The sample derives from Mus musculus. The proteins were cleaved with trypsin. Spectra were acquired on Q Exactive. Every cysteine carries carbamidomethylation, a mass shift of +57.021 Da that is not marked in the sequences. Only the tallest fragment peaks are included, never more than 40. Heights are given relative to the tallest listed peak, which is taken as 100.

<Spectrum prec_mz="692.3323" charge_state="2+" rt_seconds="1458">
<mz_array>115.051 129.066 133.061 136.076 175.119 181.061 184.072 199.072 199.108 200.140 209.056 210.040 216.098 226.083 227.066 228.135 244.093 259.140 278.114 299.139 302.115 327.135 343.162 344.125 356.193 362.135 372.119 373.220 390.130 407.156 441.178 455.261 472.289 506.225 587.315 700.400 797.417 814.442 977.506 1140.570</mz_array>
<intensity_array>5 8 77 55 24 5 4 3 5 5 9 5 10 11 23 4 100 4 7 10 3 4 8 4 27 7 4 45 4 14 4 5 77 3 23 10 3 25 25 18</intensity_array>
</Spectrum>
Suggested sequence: DQYYNIDVPTR (prob. 0.99)
Elemental formula: C61H90N16O21
Precursor mass error: +2.5 ppm
Explained intensity: 80%
Stretches of unproven order: D1-Q2, P9-T10
Fragment ions: 136.08 -> Y immonium; 175.12 -> y1; 199.11 -> internal-PT; 200.14 -> internal-NI-CO; 216.10 -> a2; 226.08 -> b2-H2O; 227.07 -> b2-NH3; 228.14 -> internal-NI; 244.09 -> b2; 259.14 -> y2-NH3; 278.11 -> internal-YN; 299.14 -> internal-YY-CO; 327.14 -> internal-YY; 343.16 -> internal-NID; 356.19 -> y3-NH3; 373.22 -> y3; 390.13 -> b3-NH3; 407.16 -> b3; 441.18 -> internal-YYN; 455.26 -> y4-NH3; 472.29 -> y4; 506.23 -> internal-YNID; 587.32 -> y5; 700.40 -> y6; 797.42 -> y7-NH3; 814.44 -> y7; 977.51 -> y8; 1140.57 -> y9